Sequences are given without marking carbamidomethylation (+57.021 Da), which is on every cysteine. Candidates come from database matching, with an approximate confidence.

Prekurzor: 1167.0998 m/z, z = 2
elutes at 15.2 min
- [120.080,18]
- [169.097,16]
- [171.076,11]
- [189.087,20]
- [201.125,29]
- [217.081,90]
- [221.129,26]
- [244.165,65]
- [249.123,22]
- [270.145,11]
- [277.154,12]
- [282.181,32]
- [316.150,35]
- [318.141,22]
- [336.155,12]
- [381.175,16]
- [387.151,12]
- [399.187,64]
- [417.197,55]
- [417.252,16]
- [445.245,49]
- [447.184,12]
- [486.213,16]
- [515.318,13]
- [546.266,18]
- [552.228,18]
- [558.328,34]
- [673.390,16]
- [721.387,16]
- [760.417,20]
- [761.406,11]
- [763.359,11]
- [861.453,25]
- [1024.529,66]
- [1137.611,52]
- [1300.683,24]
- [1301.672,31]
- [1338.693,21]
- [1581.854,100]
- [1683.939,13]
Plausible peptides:
* SEVTFSTPALYIYTSGTTGLPK | 0.99
Mods: none; Elemental formula: C107H165N23O35; Bond coverage: 11 of 21; Order taken from the database: S1-E2, F5-T7, P8-L10, Y13-T14, G16-T17, T18-L20, P21-K22
Peaks accounted for: 120.080 Imm-F, 169.097 int(PA), 189.087 a2, 201.125 int(VT), 217.081 b2, 221.129 int(TF-CO), 244.165 y2, 249.123 int(TF), 270.145 int(TPA), 277.154 int(LY), 282.181 int(PAL), 316.150 b3, 318.141 int(TFS-H2O), 336.155 int(TFS), 399.187 b4-H2O, 417.197 b4, 445.245 int(PALY), 515.318 y5, 558.328 int(PALYI), 673.390 y7, 721.387 int(PALYIY), 760.417 y8, 1024.529 y10, 1137.611 y11, 1300.683 y12, 1581.854 y15

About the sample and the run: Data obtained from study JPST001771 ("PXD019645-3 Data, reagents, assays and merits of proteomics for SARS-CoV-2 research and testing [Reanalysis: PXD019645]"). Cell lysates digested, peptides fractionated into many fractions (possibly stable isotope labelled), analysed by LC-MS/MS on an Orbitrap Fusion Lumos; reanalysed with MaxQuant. Sample conditions: material: cells. enzyme=trypsin. What were the spectra measured on? Orbitrap Fusion Lumos.